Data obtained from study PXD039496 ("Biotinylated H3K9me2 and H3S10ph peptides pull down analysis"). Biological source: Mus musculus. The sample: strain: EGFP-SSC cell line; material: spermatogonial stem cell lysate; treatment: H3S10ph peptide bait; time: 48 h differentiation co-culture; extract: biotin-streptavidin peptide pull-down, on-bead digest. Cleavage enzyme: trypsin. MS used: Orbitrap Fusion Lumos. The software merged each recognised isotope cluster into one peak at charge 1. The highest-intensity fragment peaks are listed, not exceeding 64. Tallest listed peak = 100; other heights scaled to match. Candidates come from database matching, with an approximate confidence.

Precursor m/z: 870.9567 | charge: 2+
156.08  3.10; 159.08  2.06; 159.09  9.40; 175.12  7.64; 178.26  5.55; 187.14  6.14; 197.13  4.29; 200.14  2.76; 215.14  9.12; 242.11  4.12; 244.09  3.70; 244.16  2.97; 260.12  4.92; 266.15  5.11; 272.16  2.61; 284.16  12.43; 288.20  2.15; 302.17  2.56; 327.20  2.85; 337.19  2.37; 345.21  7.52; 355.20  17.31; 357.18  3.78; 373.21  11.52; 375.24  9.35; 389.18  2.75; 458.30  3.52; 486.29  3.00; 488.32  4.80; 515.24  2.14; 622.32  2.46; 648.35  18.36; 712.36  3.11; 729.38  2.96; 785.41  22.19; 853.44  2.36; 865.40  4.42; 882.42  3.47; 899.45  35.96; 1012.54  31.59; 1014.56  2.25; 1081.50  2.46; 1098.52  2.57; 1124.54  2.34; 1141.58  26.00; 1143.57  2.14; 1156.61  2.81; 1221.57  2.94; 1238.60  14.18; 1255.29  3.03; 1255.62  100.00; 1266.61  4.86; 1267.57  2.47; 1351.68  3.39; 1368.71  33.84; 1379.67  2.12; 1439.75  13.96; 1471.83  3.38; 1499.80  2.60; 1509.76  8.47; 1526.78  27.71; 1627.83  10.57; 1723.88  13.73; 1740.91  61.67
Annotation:
1255.62  y10
1740.91  parent
899.45  y7
1368.71  y11
1012.54  y8
1526.78  y13
1141.58  y9
785.41  y6
648.35  y5
355.20  b4-H2O
1238.60  y10-NH3
1439.75  y12
284.16  b3-H2O
373.21  b4
1627.83  y14
375.24  y3
215.14  b2
1509.76  y13-NH3
175.12  y1
345.21  a4
187.14  a2
260.12  internal TSA
488.32  y4
197.13  b2-H2O
242.11  internal TSA-H2O
357.18  internal INE
244.09  internal NE
458.30  a5
882.42  y7-NH3
1351.68  y11-NH3
712.36  b7-NH3
486.29  b5
729.38  b7
272.16  internal SAI
302.17  b3
1124.54  y9-NH3
288.20  y2
159.08  internal SA
First choice: LTSAINELNHC[Carbamidomethyl]LSLR
Est. probability: 99%
Could also be: none in contention
Monoisotopic mass: 1739.8989 Da
Explained intensity: 85%
Bond coverage: 14 of 14
Protein match: Bifunctional glutamate/proline--tRNA ligase (Eprs1, Q8CGC7)
Residues: 95-109